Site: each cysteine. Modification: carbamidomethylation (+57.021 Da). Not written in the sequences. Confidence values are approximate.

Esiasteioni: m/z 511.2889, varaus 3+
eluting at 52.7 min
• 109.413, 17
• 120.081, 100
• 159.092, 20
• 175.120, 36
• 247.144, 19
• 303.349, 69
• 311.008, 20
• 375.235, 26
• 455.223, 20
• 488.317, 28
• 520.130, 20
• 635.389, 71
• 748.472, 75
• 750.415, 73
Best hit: NKDPITLDFLSIR
P(correct): 99%
Modifications: none; Molecular formula: C69H114N18O21; Calculated monoisotopic mass: 1530.8406 Da; Share of listed intensity explained: 60%; Bonds covered: 6 of 12; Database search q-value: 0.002; Residues whose order the peaks leave open: N1-P4, I5-L7, S11-I12
Fragment matches: 120.081 -> Imm-F | 175.120 -> y1 | 375.235 -> y3 | 455.223 -> b4 | 488.317 -> y4 | 635.389 -> y5 | 750.415 -> y6

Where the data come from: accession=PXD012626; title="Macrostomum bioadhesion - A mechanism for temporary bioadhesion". Organism of origin: Macrostomum lignano. Experimental condition: strain: DV1; material: tail tissue; extract: deglycosylated. The enzyme used for digestion was trypsin. The mass spectrometer used was Q Exactive, with HCD as the fragmentation method.